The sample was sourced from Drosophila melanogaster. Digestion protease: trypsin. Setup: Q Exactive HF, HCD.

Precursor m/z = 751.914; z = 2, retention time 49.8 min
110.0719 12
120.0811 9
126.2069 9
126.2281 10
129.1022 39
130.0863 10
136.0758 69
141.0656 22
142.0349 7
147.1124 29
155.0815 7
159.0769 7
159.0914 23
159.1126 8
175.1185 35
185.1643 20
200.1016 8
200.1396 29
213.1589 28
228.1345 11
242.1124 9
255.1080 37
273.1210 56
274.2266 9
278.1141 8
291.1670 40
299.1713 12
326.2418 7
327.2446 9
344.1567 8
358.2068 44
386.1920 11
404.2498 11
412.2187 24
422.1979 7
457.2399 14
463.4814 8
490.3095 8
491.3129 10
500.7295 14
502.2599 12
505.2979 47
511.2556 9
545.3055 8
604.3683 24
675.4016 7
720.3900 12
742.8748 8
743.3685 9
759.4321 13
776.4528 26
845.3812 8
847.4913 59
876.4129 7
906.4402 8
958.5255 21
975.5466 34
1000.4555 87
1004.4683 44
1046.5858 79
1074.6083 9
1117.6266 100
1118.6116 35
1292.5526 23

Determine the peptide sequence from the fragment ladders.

Precursor neutral mass is 1501.813 Da (m/z 751.914, charge state 2+).

The y ions, taken from the C-terminus, build up from water plus a proton (19.018):
y1 147.1124: +128.0946 = K
y3 291.1670: +144.0546 = possibly G + S
y4 404.2498: +113.0828 = L/I
y5 505.2979: +101.0481 = T
y6 604.3683: +99.0704 = V
y7 675.4016: +71.0333 = A
y8 776.4528: +101.0512 = T
y9 847.4913: +71.0385 = A
y10 975.5466: +128.0553 = Q
y11 1046.5858: +71.0392 = A
y12 1117.6266: +71.0408 = A
Difference between MH+ and the last y ion: 385.19 = unidentified residues

b ions read from the N-terminal end; the starting point is a proton (1.007):
b2 159.0769: +158.0696 = possibly A + S, or G + T
b3 273.1210: +114.0441 = N
b5 457.2399: +184.1189 = possibly A + L/I

Across the two ladders, b 273.1210 to the complement of y 1117.6266: 113.08 = L/I

Putting the steps together: <gap 158.0696>NLAAQATAVTL<gap 144.0546>K. This is not a full sequence. I and L are not distinguished.

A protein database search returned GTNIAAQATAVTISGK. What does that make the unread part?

GT accounts for the 158.0696 gap (calc. 158.069).
SG accounts for the 144.0546 gap (calc. 144.053).
Its calculated mass is 1501.810 Da, and the precursor gives 1501.813.

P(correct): 99%
Ion assignments: 129.1022 (y_1-H2O); 130.0863 (y_1-NH3); 141.0656 (b_2-H2O); 147.1124 (y_1); 159.0769 (b_2); 200.1016 (int. AQ); 200.1396 (int. NI-CO); 228.1345 (int. NI); 255.1080 (b_3-H2O); 273.1210 (b_3); 291.1670 (y_3); 299.1713 (int. NIA); 404.2498 (y_4); 457.2399 (b_5); 505.2979 (y_5); 511.2556 (b_6-NH3); 604.3683 (y_6); 675.4016 (y_7); 759.4321 (y_8-NH3); 776.4528 (y_8); 847.4913 (y_9); 958.5255 (y_10-NH3); 975.5466 (y_10); 1046.5858 (y_11); 1117.6266 (y_12)